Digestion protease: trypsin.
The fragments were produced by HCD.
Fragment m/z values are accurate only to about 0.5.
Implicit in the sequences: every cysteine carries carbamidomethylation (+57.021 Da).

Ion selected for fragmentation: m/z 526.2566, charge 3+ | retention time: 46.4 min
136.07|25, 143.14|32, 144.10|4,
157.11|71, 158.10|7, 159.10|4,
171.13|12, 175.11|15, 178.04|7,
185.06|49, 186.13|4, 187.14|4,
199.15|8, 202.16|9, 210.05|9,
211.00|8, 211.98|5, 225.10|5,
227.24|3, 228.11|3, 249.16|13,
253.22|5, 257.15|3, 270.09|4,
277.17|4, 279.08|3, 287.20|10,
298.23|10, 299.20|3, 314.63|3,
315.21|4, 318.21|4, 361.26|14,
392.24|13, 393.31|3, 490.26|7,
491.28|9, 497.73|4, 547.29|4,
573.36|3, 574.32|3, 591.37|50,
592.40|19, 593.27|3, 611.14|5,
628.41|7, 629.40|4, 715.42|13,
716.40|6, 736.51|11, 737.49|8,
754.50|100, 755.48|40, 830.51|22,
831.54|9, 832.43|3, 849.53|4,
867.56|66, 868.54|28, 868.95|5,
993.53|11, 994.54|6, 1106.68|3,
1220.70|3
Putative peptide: GLVSGGLYDSHVGCR
Estimated confidence: 0.99
Competing matches: n/a
Precursor mass error: +1.0 ppm; Share of listed intensity explained: 33%; Cleavages seen: 11 of 14; Measured neutral mass: 1575.748 Da; Stretches of unproven order: G1-L2, G13-C14
Peak identities:
* 175.11 = y1
* 392.24 = y3
* 491.28 = y4
* 628.41 = y5
* 715.42 = y6
* 830.51 = y7
* 993.53 = y8
* 1106.68 = y9
* 1220.70 = y11
* 171.13 = b2
* 270.09 = b3
* 157.11 = y1-H2O
* 318.21 = y2-NH3
* 573.36 = y10-H2O^2
* 143.14 = a2
* 136.07 = imm Y
* 393.31 = y3 13C
* 716.40 = y6 13C
* 831.54 = y7 13C
* 994.54 = y8 13C